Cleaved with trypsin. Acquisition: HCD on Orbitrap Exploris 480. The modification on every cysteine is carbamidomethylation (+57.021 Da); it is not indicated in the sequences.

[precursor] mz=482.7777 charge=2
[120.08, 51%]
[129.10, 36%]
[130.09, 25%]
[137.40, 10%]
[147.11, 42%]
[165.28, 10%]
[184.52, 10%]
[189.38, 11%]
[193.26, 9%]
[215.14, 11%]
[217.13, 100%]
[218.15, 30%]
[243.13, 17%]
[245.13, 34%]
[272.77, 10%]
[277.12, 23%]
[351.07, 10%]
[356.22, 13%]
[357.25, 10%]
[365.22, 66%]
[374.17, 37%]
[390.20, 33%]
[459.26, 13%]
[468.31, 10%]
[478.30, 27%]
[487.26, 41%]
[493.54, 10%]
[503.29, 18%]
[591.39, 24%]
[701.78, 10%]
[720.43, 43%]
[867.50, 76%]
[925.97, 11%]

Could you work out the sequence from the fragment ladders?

Precursor m/z 482.7777 at 2+ works out to 963.541 Da neutral mass.

y series, read from the C-terminus, starting from water plus a proton (19.018):
y1 147.11: +128.09 = K
y2 218.15: +71.04 = A
y3 365.22: +147.07 = F
y4 478.30: +113.08 = L/I
y5 591.39: +113.09 = L/I
y6 720.43: +129.04 = E
y7 867.50: +147.07 = F
Step from the final y ion to the whole peptide (MH+): 97.05 = P

In the b series, reading runs from the N-terminus and begins at a proton (1.007):
b2 245.13: +244.12 = a gap that may be F + P, or L/I + M (this step gives no order)
b3 374.17: +129.04 = E
b4 487.26: +113.09 = L/I

The sequence assigned to this spectrum is PFEIIFAK, and its computed mass is 963.543 Da. These steps cannot tell L from I.

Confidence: 0.99
Fragment ions:
ion	m/z
Imm-F	120.08
y1-H2O	129.10
y1-NH3	130.09
y1	147.11
int EI-CO	215.14
a2	217.13
y2	218.15
int EI	243.13
b2	245.13
int FE	277.12
int EII	356.22
y3	365.22
b3	374.17
int FEI	390.20
a4	459.26
y4	478.30
b4	487.26
int FEII	503.29
y5	591.39
y6	720.43
y7	867.50